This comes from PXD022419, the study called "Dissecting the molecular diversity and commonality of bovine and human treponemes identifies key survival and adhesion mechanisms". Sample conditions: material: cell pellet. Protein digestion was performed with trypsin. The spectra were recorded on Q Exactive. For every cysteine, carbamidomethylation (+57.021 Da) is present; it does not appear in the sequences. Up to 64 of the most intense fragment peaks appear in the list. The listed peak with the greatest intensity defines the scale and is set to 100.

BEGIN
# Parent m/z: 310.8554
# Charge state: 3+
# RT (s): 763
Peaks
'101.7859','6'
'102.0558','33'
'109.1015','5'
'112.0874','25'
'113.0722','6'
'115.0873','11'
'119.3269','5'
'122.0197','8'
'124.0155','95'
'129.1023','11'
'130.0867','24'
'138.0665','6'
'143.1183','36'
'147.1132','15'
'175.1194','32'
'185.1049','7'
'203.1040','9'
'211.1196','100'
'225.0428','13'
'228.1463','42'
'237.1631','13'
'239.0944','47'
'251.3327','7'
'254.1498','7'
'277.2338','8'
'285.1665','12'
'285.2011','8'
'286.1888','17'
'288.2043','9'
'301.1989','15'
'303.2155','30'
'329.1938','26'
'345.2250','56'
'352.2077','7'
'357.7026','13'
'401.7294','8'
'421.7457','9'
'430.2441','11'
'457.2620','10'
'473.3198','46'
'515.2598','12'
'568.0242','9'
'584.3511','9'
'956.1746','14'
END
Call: ARTEGIRK (0.99)
Formula: C38H71N15O12
Monoisotopic mass: 929.5407 Da
Error: +4.0 ppm
Matched intensity: 49%
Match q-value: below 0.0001
Fragment annotation:
102.0558 → imm. E
112.0874 → imm. R-NH3
129.1023 → y1-H2O+
130.0867 → y1-NH3+
147.1132 → y1+
211.1196 → b2-NH3+
228.1463 → b2+
237.1631 → y4++
286.1888 → y2-NH3+
301.1989 → a3+
303.2155 → y2+
329.1938 → b3+
352.2077 → y6++
421.7457 → y7-NH3++
473.3198 → y4+
515.2598 → b5+
584.3511 → y5-H2O+